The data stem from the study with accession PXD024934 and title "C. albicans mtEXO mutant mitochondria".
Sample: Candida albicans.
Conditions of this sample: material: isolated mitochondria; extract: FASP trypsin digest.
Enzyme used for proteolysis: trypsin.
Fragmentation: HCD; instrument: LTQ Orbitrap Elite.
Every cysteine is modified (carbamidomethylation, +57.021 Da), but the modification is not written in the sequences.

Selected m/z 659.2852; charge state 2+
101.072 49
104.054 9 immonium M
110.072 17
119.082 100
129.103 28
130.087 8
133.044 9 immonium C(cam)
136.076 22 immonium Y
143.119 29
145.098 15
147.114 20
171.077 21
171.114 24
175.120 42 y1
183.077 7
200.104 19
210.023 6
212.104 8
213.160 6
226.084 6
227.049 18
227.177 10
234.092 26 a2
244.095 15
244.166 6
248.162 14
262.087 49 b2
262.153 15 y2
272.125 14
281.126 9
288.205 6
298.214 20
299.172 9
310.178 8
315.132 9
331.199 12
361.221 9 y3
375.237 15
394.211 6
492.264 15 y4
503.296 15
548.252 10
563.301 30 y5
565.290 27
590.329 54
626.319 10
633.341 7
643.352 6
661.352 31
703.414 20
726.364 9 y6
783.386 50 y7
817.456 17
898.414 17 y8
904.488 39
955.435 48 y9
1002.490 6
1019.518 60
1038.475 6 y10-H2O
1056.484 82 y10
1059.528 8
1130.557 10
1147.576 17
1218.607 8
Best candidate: TCTGDGYAMVSR
Match confidence: 99%
Elemental formula: C52H84N16O20S2
Monoisotopic mass: 1316.5489 Da
Precursor error: +5.3 ppm
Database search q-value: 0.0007
Protein's organism: Candida albicans
Observed mass: 1316.556 Da
Specificity: one end was not made by the enzyme
Order not fixed by the main ion series: T1-C2